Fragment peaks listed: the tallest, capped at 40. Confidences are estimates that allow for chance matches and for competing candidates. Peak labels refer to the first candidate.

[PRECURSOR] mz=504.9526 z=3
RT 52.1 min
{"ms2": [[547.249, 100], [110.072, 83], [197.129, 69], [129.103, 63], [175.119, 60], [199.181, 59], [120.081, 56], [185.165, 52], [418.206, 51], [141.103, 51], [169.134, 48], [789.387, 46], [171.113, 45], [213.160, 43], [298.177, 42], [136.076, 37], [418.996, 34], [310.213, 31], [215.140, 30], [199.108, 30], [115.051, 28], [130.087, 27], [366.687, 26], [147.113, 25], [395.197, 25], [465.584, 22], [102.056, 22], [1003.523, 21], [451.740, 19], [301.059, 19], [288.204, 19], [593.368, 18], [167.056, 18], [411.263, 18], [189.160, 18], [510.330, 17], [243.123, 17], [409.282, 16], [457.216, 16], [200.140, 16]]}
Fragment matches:
102.056 → E immonium
171.113 → a2
175.119 → y1
199.108 → b2
298.177 → b3
310.213 → internal PVI
395.197 → y5 2+
409.282 → internal PVIV
411.263 → b4
418.206 → y3
451.740 → y6 2+
510.330 → b5
547.249 → y4
593.368 → b6-H2O
789.387 → y5
1003.523 → y7
Sequence: TPVIVTLK(gg)ENER - 99%
Modified residues: a diglycine remnant of ubiquitin on K8 | Molecular formula: C65H113N19O22 | Monoisotopic mass: 1511.8308 Da | Precursor mass error: +3.4 ppm | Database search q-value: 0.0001

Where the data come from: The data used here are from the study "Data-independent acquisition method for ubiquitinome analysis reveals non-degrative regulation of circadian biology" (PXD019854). Sample from Homo sapiens. Recorded for this sample: strain: U2OS; material: cells; treatment: MG132 (proteasome inhibitor); dose: 10 µM; time: 4 h; medium: DMEM with 10% fetal bovine serum; extract: diGly (K-ε-GG) antibody enrichment; fraction: pool P2. The protein sample was treated with trypsin for digestion. These are HCD spectra acquired on Q Exactive.